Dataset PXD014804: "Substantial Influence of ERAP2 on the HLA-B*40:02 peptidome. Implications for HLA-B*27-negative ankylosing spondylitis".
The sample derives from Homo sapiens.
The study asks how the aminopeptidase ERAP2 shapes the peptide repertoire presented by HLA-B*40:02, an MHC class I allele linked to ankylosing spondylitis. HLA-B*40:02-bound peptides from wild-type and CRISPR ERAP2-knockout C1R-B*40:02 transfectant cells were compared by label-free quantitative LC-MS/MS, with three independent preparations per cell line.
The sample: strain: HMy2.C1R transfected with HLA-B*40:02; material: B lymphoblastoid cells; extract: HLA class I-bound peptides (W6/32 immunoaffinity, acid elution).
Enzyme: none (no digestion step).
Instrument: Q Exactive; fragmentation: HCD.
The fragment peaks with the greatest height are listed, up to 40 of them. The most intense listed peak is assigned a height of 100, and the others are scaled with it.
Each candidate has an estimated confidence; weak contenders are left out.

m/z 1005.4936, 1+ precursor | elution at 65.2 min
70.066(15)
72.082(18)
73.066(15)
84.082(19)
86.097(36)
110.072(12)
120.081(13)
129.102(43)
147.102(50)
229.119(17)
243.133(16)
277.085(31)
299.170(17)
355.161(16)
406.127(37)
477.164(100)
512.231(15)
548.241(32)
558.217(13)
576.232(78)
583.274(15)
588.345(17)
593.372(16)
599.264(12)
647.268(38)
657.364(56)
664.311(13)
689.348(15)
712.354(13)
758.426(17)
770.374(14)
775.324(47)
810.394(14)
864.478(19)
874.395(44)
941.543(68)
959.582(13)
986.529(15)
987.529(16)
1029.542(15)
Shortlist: {"M[Oxidation]EEAVAQVL": "confident, 99%"}
Modifications: oxidation on M1
Intensity explained: 50%
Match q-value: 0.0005
Neutral mass: 1004.486 Da
Peak annotations:
- b2+, 277.085
- b3+, 406.127
- b4+, 477.164
- b5+, 576.232
- b6+, 647.268
- b7+, 775.324
- b8+, 874.395
- b5-CH4SO+, 512.231
- b5-H2O+, 558.217
- b6-CH4SO+, 583.274
- b8-CH4SO+, 810.394
- a5+, 548.241
- int(VAQ), 299.170
- immonium V, 72.082
- immonium L/I, 86.097